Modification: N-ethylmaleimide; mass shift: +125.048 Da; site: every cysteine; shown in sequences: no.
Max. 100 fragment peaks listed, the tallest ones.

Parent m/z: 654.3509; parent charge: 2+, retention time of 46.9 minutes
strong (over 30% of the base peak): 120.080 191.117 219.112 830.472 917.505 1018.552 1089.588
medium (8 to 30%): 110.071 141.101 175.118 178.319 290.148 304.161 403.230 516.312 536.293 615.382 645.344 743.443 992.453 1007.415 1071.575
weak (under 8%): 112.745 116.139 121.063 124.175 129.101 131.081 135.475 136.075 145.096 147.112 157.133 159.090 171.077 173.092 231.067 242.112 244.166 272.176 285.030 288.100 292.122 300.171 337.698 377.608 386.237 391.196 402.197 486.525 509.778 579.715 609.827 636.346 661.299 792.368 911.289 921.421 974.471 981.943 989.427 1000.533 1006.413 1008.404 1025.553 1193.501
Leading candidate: AFATSSQVLVER
Assignment confidence: 99%
Calculated mass: 1306.6881 Da | Explained intensity: 76% | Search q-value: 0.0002 | Measured neutral mass: 1306.687 Da
Ions assigned: 1089.59 y10, 1018.55 y9, 191.12 a2, 917.51 y8, 219.11 b2, 830.47 y7, 120.08 Imm-F, 615.38 y5, 290.15 b3, 516.31 y4, 645.34 precursor-18(2+), 403.23 y3, 304.16 y2, 743.44 y6, 1071.58 y10-18, 536.29 y10-18(2+), 175.12 y1, 609.83 y11-18(2+), 391.20 b4, 173.09 int AT, 1000.53 y9-18, 509.78 y9(2+), 402.20 int SSQV, 145.10 int AT-28

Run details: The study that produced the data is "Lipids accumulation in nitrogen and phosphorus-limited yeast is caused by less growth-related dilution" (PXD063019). Species listed for the study: Yarrowia lipolytica and Rhodotorula toruloides. The sample: strain: IFO0880; material: cells; method: label-free data-dependent acquisition, Orbitrap Fusion Lumos. Enzyme used for proteolysis: trypsin. The spectra were recorded with HCD fragmentation.